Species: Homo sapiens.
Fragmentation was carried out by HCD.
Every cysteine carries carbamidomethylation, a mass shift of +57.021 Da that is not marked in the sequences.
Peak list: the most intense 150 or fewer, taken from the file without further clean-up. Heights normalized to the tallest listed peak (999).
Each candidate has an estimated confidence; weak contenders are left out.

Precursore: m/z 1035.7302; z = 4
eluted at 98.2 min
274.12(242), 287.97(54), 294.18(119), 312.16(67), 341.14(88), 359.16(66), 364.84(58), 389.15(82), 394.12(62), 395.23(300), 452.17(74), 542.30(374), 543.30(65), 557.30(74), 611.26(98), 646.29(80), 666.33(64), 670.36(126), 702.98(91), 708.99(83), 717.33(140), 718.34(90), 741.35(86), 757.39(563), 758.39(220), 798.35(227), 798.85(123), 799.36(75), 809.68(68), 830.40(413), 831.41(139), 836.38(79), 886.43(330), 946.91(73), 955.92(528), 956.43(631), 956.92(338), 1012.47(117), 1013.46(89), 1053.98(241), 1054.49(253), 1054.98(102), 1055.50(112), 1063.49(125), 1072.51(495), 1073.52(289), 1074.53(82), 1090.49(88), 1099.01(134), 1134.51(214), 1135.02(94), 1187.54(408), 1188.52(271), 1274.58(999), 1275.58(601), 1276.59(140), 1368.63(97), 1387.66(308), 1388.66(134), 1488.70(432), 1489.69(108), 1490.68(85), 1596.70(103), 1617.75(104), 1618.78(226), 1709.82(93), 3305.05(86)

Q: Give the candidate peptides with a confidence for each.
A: CLDKEALKDEYDDLSDLTAAQQETLSDWESQFTFK (confidence 0.99)

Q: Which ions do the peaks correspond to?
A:
y2: 294.18
y3: 395.23
y4: 542.30
y5: 670.36
y6: 757.39
y7: 886.43
y8: 1072.51
y9: 1187.54
y10: 1274.58
y11: 1387.66
y12: 1488.70
y13: 1617.75
b2: 274.12
b3: 389.15
b5: 646.29
b6: 717.33
b6^2+: 359.16
b7: 830.40
b13^2+: 798.35
b16^2+: 955.92
b17^2+: 1012.47
b18^3+: 708.99
b16-H2O^2+: 946.91
b18-H2O^2+: 1053.98
b24-NH3^2+: 1368.63
y4 isotope: 543.30
b6 isotope: 718.34
y6 isotope: 758.39
b7 isotope: 831.41
b16^2+ isotope: 956.43
b18-H2O^2+ isotope: 1054.49
b18-H2O^2+ 2nd isotope: 1054.98
y10 isotope: 1275.58
y10 2nd isotope: 1276.59
y11 isotope: 1388.66
y12 isotope: 1489.69

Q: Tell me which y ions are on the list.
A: y2, y3, y4, y5, y6, y7, y8, y9, y10, y11, y12 and y13.

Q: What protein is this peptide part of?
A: Membrane-associated progesterone receptor component 1 (PGRMC1, O00264), residues 129 to 163.